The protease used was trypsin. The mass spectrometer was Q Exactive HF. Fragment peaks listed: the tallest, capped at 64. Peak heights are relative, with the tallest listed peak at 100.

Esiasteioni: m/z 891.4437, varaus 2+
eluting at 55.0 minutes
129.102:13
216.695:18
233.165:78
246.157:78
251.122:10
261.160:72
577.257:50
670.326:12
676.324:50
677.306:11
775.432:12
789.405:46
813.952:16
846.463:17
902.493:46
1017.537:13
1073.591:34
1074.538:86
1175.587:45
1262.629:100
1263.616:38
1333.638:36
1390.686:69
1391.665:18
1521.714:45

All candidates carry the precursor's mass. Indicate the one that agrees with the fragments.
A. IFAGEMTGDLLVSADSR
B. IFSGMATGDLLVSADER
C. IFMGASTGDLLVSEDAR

Option C, IFMGASTGDLLVSEDAR. Series b and y, matched ions: 2 for A, 9 for B and 13 for C.

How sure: 0.99
Identified fragments: 1262.629 y12, 1074.538 y10, 246.157 y2, 233.165 a2, 261.160 b2, 1390.686 y14, 676.324 y6, 577.257 y5, 789.405 y7, 902.493 y8, 1521.714 y15, 1175.587 y11, 1333.638 y13, 1017.537 y9